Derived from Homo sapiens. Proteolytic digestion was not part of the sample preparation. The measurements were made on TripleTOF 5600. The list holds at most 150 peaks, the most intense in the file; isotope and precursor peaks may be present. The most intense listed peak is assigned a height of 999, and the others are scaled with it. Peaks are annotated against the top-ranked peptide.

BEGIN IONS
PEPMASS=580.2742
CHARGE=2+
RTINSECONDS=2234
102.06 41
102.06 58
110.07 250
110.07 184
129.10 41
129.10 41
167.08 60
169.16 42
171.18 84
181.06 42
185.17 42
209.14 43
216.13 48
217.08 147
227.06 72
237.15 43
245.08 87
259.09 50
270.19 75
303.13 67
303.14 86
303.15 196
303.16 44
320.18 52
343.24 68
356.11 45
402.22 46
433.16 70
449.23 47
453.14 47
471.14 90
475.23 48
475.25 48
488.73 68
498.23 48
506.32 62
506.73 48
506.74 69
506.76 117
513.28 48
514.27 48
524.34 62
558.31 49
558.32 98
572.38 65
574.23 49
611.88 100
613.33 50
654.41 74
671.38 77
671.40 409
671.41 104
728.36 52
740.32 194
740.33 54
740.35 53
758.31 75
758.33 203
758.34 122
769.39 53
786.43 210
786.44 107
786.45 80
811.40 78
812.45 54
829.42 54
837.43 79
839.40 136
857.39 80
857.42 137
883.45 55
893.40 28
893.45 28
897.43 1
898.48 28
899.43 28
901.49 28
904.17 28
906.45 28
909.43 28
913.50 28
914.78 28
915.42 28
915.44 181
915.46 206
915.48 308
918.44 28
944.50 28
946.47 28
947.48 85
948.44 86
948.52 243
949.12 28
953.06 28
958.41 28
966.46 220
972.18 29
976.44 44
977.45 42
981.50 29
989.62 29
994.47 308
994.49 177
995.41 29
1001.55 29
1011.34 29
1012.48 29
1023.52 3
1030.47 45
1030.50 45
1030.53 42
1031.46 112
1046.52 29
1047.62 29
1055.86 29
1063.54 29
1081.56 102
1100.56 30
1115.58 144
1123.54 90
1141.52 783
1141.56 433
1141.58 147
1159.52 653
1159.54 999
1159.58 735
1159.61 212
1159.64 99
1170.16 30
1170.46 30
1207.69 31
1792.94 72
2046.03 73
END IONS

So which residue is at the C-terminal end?
It is phenylalanine (F).

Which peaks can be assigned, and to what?
671.40 (y5), 994.47 (b8), 110.07 (imm H), 966.46 (a8), 786.43 (y6), 915.46 (y7), 758.33 (b6), 740.32 (b6-H2O), 217.08 (a2), 839.40 (b7-H2O), 471.14 (b4-H2O), 245.08 (b2), 303.14 (y2), 857.39 (b7), 227.06 (b2-H2O), 506.74 (y8-H2O 2+), 488.73 (b8-H2O 2+), 506.32 (LRVH internal), 769.39 (y6-NH3), 558.31 (y4), 449.23 (y7-H2O 2+), 402.22 (y3), 1030.50 (y8), 356.11 (b3-H2O), 976.44 (b8-H2O), 977.45 (b8-H2O iso1), 102.06 (a1), 1012.48 (y8-H2O)

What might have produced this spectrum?
EDEDLRVHF
Probability correct: 0.99

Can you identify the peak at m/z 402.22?
The identity of the m/z 402.22 peak is y3: the last 3 residues (VHF), charge 1+.

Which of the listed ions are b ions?
b2, b6, b7 and b8.

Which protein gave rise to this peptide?
X-ray repair cross-complementing protein 6 (XRCC6, P12956), residues 225 to 233.